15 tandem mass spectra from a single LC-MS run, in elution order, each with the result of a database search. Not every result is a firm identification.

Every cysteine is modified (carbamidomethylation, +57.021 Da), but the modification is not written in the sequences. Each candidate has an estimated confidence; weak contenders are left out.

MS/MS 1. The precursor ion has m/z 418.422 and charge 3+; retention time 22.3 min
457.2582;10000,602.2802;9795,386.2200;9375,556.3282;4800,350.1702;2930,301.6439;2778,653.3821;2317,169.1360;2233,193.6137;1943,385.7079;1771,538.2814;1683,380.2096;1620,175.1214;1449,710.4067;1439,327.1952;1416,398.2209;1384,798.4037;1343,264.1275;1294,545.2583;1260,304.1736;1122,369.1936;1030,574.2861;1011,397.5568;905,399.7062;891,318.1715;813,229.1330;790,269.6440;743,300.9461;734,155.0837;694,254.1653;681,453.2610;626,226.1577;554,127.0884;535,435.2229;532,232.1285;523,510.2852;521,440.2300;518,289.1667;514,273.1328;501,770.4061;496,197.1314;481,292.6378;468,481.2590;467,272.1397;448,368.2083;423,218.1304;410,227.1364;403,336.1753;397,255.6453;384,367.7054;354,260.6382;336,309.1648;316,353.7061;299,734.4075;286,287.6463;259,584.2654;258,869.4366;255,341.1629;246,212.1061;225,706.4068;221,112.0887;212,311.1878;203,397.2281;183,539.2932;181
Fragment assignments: none
Interpretation: no peptide assigned

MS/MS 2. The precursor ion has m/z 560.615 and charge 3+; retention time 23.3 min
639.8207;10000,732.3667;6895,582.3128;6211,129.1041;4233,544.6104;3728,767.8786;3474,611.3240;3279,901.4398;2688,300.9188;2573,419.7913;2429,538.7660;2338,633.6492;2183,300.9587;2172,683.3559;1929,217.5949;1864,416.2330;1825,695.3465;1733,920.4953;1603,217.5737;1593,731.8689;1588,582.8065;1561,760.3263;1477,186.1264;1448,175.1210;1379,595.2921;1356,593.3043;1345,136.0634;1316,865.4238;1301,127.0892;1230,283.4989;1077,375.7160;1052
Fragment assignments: none
Interpretation: unassigned

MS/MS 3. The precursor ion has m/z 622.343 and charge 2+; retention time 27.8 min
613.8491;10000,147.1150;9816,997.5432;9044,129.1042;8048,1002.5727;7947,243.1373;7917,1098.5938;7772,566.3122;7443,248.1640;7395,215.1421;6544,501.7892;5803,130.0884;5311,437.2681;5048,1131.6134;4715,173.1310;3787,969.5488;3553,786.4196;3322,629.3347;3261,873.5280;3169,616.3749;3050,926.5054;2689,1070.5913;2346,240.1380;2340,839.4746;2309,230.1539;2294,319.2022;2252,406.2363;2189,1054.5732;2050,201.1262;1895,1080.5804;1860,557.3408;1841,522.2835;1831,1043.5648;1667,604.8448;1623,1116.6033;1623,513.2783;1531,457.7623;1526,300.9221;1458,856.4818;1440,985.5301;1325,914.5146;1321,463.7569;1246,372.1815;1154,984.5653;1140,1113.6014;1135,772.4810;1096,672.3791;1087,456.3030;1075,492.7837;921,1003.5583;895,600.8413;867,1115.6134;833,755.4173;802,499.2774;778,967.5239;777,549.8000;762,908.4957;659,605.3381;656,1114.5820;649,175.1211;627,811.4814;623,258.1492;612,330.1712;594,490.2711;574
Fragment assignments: none
Interpretation: none found

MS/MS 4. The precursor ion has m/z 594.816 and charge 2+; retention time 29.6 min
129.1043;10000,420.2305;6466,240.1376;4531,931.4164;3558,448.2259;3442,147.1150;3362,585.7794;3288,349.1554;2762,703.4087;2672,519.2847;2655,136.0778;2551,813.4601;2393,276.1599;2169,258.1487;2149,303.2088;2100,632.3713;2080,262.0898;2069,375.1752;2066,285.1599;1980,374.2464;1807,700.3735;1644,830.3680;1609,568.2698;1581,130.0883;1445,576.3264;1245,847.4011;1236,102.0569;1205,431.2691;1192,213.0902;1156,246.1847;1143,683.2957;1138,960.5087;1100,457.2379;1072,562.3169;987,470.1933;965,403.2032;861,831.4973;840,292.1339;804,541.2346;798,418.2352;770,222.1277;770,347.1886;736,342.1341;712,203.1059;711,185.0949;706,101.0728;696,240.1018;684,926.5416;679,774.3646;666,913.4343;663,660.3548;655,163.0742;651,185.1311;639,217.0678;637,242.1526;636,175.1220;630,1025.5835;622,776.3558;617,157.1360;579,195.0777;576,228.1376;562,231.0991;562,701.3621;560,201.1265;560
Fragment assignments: none
Interpretation: no peptide assigned

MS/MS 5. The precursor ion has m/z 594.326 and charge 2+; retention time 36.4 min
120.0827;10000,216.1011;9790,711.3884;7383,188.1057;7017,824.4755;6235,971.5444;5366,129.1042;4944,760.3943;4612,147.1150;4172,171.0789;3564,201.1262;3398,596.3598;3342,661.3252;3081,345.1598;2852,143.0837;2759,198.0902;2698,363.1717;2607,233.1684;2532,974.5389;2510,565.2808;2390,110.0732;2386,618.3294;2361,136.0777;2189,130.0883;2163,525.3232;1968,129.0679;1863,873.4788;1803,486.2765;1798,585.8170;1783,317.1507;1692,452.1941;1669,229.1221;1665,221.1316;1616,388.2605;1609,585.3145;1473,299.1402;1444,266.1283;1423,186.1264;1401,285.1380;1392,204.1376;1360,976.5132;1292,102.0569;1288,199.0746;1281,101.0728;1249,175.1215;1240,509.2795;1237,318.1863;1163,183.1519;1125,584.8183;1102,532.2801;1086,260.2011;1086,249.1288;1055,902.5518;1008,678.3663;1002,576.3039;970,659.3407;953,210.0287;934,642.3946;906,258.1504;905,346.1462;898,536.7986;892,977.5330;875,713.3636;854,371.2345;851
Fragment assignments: none
Interpretation: unknown

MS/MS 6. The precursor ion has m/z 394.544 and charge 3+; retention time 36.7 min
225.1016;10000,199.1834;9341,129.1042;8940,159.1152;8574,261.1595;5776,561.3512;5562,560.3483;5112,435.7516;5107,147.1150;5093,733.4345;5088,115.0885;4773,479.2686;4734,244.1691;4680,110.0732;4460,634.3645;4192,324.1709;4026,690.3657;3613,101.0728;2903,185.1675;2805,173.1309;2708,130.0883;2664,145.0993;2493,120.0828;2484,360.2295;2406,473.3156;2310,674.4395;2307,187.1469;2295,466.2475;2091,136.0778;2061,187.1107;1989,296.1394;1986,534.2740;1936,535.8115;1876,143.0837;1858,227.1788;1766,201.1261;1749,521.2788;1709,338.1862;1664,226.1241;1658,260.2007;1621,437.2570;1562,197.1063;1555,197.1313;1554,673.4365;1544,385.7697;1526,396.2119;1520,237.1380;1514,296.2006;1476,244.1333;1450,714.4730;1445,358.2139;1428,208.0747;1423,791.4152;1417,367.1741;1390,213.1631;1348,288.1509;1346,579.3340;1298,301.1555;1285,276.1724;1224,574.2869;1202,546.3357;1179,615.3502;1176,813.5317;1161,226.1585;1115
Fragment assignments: none
Interpretation: no peptide assigned

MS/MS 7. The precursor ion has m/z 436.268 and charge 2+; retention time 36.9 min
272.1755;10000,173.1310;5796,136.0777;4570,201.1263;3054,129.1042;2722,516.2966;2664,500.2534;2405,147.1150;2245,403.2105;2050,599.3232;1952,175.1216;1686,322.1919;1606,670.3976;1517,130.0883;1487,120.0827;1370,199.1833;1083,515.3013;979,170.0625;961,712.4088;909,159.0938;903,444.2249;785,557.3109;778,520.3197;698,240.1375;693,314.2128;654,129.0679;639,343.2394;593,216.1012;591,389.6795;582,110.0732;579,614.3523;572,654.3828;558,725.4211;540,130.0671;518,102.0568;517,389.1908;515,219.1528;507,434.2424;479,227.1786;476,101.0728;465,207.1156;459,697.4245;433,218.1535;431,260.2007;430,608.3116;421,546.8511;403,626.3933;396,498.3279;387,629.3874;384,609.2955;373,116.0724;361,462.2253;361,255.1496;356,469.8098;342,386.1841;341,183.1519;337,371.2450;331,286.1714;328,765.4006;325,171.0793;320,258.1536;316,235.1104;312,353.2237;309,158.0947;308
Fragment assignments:
mz,ion
147.1150,y1+ +K
218.1535,y2+ +A
371.2450,b3+ +TRL
654.3828,b5+ +PW
725.4211,b6+ +A
129.1042,y1-H2O+
130.0883,y1-NH3+
201.1263,y2-NH3+
697.4245,a6+
159.0938,immonium W
Interpretation: TRLPWAK (prob. 0.45) or TVIIGDPR picked at isotope +1 (prob. 0.10) or none of these (prob. 0.45)

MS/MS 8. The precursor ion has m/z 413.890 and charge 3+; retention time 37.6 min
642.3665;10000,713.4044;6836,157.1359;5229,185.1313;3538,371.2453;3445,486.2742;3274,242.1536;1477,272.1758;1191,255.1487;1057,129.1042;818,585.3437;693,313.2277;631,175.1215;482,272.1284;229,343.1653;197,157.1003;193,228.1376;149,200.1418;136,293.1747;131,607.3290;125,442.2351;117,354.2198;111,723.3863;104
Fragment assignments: none
Interpretation: no peptide assigned

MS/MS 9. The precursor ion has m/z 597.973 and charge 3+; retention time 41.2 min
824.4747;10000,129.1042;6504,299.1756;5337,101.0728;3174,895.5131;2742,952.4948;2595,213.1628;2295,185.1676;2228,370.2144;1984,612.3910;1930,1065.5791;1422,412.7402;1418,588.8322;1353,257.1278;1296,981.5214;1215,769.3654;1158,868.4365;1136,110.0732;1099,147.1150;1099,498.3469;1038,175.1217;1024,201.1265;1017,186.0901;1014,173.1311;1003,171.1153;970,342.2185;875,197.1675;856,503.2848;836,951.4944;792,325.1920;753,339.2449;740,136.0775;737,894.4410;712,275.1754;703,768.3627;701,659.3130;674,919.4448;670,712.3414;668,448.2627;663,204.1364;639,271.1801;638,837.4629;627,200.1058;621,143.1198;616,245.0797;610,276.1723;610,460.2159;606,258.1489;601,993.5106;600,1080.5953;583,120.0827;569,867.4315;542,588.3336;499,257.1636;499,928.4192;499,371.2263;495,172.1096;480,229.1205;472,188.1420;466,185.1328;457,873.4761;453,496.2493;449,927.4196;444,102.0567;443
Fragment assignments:
mz,ion
147.1150,y1+ +K
204.1364,y2+ +G
496.2493,y4+ +YE
659.3130,y5+ +Y
919.4448,y7+ +PY
460.2159,y7++
873.4761,b8+
129.1042,y1-H2O+
102.0567,immonium E
136.0775,immonium Y
Interpretation: KTLLSSENPYYYEGK (prob. 0.75) or none of these (prob. 0.25)

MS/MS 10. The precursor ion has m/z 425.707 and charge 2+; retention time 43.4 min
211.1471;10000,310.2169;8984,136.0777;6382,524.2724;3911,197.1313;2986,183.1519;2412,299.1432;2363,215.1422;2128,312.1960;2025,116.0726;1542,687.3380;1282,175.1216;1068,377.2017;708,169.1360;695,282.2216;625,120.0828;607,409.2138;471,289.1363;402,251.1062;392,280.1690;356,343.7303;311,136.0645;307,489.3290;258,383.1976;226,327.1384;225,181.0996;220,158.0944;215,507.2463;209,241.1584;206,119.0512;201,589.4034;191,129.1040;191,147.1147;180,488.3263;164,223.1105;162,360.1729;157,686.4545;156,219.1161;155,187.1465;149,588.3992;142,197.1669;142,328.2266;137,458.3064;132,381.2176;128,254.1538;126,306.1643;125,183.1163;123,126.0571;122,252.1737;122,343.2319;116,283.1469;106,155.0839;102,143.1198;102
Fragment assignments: none
Interpretation: unknown

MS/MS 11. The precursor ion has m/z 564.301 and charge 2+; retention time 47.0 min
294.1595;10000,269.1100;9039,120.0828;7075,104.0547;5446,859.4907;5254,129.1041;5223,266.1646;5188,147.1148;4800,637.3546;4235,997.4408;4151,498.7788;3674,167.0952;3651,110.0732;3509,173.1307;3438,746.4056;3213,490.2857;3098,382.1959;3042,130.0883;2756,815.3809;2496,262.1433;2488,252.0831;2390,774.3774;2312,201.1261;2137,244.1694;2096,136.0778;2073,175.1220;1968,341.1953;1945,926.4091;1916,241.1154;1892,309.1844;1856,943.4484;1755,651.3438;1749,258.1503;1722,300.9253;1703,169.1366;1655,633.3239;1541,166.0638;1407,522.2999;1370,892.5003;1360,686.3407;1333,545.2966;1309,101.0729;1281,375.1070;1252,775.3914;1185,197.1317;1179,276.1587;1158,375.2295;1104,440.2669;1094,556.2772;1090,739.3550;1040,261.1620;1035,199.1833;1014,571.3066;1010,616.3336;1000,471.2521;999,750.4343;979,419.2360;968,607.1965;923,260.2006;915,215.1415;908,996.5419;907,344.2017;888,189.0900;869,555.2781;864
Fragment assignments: none
Interpretation: no reliable match

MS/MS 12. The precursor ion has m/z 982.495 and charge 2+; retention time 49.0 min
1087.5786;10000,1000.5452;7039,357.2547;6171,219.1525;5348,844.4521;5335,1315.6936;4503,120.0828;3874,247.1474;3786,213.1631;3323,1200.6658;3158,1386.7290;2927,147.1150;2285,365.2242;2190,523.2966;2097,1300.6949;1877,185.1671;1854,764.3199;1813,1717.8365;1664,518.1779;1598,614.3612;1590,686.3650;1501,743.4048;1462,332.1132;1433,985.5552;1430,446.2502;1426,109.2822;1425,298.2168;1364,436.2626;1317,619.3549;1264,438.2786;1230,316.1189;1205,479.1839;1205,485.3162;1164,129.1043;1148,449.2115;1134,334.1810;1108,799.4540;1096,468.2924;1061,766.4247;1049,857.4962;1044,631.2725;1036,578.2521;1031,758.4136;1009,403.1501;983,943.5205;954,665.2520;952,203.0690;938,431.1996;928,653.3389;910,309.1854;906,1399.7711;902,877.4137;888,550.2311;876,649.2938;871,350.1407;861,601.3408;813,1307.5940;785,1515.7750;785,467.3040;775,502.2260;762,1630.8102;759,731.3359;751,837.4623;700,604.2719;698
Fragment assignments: none
Interpretation: no confident match

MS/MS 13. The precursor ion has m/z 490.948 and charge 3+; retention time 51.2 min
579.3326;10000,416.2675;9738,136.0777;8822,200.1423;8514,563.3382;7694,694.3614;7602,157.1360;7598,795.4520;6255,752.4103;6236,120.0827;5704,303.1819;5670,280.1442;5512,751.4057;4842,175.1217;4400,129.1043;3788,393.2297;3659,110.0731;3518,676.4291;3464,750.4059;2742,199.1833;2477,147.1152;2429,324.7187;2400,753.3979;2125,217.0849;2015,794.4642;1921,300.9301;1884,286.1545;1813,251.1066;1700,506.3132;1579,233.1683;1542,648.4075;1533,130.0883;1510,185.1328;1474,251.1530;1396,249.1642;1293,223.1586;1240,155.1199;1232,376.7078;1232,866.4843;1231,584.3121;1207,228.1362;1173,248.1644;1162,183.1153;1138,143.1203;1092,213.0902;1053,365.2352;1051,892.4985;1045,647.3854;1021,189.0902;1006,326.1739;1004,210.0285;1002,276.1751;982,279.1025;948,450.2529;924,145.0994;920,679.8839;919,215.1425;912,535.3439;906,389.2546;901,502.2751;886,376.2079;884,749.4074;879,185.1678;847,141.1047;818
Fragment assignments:
mz,ion
175.1217,y1+ +R
303.1819,y2+ +Q
416.2675,y3+ +L
579.3326,y4+ +Y
694.3614,y5+ +D
280.1442,b3+ +AAH
393.2297,b4+ +I
506.3132,b5+ +L
563.3382,b6+ +G
676.4291,b7+ +L
892.4985,b9+ +TD
286.1545,y2-NH3+
365.2352,a4+
535.3439,a6+
189.0902,int. TD-CO
215.1425,int. LT
217.0849,int. TD
223.1586,int. HI-CO
251.1066,int. DY-CO
251.1530,int. HI
279.1025,int. DY
110.0731,immonium H
136.0777,immonium Y
Interpretation: AAHILGLTDYLQR (prob. 0.99)
Explained intensity: 49%; Bond coverage: 10 of 12; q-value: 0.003; Taxon: Brochothrix thermosphacta

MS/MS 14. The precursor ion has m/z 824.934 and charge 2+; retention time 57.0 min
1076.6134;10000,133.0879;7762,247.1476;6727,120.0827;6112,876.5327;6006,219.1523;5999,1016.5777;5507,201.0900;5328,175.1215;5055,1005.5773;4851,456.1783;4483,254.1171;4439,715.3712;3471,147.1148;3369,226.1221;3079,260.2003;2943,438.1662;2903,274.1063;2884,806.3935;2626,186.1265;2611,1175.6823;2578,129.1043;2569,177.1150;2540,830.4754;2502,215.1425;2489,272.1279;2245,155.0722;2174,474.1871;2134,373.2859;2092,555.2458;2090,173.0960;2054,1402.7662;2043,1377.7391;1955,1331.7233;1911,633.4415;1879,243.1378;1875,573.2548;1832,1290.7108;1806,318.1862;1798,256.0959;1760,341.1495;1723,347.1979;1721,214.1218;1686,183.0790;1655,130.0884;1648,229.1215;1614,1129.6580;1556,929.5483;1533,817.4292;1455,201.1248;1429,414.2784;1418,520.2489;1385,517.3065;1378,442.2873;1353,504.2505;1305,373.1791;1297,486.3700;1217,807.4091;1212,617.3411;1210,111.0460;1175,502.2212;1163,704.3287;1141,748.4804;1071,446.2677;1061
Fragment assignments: none
Interpretation: no confident match

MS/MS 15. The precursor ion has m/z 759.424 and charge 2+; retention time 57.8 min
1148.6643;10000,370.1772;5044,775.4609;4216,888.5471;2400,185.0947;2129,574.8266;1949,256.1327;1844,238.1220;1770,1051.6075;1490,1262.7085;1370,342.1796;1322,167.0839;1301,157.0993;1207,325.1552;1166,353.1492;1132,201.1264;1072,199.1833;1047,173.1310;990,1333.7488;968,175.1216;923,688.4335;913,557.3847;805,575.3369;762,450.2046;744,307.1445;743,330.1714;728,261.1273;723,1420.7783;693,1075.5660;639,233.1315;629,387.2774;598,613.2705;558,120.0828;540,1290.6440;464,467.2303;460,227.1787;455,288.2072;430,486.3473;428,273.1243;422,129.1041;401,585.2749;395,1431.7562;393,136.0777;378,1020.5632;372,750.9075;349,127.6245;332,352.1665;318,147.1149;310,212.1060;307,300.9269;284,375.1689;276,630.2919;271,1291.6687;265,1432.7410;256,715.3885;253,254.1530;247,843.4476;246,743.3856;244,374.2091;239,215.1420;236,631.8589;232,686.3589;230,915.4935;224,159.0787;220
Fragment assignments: none
Interpretation: unidentified

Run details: Sample conditions: material: bacterial cells; medium: meat simulation medium; time: exponential growth phase. Proteolysis: trypsin. Fragment spectra were generated by HCD and measured on Q Exactive HF-X.